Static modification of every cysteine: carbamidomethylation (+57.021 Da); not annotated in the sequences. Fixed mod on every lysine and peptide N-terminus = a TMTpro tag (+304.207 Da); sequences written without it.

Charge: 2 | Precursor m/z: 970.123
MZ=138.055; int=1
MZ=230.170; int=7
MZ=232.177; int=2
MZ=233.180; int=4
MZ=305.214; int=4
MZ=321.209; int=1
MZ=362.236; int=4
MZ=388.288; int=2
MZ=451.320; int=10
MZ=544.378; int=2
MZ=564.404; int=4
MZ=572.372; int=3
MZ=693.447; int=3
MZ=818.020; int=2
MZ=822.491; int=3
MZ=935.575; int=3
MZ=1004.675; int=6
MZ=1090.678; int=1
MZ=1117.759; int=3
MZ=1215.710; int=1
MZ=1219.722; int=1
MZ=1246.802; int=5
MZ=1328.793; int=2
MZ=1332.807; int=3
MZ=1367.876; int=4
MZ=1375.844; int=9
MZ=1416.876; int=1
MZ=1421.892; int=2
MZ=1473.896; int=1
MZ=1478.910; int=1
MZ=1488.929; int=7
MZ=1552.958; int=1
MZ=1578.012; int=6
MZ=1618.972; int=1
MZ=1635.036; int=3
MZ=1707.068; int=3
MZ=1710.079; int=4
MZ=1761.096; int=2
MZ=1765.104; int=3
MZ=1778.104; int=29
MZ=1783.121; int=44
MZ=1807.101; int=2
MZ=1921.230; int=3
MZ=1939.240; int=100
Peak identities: {"451.320": "y1 +K", "564.404": "y2 +I", "693.447": "y3 +E", "822.491": "y4 +E", "935.575": "y5 +L", "1367.876": "y6 +K", "1578.012": "y8 +PI", "362.236": "b1 +G", "572.372": "b3 +PI", "1004.675": "b4 +K", "1117.759": "b5 +L", "1246.802": "b6 +E", "1375.844": "b7 +E", "1488.929": "b8 +I", "544.378": "a3", "1939.240": "p", "305.214": "tag ion"}
Leading candidate: GPIKLEEIK
Confidence in the match: almost certain, 99%
Elemental formula: C71[13C]21H158N14[15N]6O23
Monoisotopic mass: 1938.2335 Da
Matched intensity: 58%
Bonds covered: 7 of 8
Protein match: Titin (TTN, A0A9F5I8Y1)
Measured neutral mass: 1938.231 Da
Order taken from the database: P2-I3

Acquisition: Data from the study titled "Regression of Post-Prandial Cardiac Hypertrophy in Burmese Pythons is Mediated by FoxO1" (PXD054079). The sample was taken from Python bivittatus. Proteins were proteolysed with trypsin. The spectra were recorded on Q Exactive HF-X. Where isotope peaks gave a fragment's charge, it was converted to its singly charged m/z.